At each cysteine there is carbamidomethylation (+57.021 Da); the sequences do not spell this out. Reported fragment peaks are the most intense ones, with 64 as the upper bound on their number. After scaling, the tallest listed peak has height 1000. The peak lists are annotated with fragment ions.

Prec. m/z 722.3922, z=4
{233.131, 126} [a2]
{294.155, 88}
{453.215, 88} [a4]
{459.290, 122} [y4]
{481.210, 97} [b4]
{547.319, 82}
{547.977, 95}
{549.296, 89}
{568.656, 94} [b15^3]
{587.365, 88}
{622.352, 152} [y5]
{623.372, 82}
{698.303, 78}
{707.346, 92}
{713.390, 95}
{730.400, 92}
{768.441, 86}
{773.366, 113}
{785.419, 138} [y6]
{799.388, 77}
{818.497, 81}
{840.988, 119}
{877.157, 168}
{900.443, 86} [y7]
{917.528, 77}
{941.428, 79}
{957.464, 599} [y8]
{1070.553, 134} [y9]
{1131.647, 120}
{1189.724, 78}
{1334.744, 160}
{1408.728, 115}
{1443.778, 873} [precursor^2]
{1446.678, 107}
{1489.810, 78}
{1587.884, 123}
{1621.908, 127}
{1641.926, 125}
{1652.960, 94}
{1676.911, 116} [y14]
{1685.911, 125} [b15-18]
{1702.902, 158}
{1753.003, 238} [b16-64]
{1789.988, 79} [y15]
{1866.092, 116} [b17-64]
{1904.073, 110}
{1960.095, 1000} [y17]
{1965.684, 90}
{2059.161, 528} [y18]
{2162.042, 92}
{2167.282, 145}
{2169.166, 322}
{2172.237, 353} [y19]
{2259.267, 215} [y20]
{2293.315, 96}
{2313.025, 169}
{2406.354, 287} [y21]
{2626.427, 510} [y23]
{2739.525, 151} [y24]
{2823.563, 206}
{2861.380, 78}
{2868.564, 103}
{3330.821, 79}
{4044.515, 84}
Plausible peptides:
1) M(+15.99)LGYFSLVGLLRLHSLLGDYYQAIK | 0.99
Formula: C136H212N32O35S; Monoisotopic mass: 2885.5514 Da; Explained intensity: 58%; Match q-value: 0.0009; Source protein: Eukaryotic translation initiation factor 3 subunit L (Eif3l, Q8QZY1); Protein positions: 268-292; Protein's organism: Mus musculus; Measured neutral mass: 2885.540 Da

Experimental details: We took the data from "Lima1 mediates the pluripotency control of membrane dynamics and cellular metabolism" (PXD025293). Species of origin: Mus musculus. Experimental condition: treatment: proximity-dependent biotinylation of Lima1 interactors; extract: anti-biotin antibody enrichment of biotinylated peptides. The digestion used trypsin. The instrument in this experiment was timsTOF Pro. Processing: isotope clusters collapsed and converted to charge 1; other peaks left as measured.